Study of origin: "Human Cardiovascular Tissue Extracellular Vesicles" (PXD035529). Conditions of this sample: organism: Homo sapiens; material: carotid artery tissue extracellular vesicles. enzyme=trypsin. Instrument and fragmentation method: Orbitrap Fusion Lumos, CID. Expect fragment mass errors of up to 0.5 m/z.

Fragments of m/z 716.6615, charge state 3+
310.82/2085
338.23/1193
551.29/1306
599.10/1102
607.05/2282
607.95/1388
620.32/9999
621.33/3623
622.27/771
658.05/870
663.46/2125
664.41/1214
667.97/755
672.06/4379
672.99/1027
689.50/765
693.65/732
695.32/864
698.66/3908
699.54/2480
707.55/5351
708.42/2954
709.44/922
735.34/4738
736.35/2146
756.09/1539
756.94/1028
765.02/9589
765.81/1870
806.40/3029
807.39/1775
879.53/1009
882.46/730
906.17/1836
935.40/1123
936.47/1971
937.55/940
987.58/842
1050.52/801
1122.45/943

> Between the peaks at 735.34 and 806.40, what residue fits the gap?
The two peaks differ by 71.06; this matches alanine (A), residue mass 71.04.

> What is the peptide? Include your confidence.
SELHIENLNM[+31.9898]EADPGQYR (confidence 0.90)

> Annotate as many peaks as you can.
[(310.82, "y5++"), (338.23, "y2+"), (620.32, "y5+"), (621.33, "y5+ isotope"), (663.46, "y11++"), (672.06, "b11++"), (707.55, "b12++"), (735.34, "y6+"), (736.35, "y6+ isotope"), (765.02, "b13++"), (806.40, "y7+"), (807.39, "y7+ isotope"), (906.17, "b16++"), (935.40, "y8+"), (936.47, "b8+"), (937.55, "b8+ isotope"), (987.58, "b17++"), (1050.52, "b9+")]

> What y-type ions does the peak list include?
y2, y5, y6, y7, y8 and y11.

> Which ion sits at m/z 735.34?
m/z 735.34 is assigned as y6+, that is, the last 6 residues (DPGQYR), charge 1+.

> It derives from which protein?
Basigin (BSG, P35613, Homo sapiens), residues 283 to 300.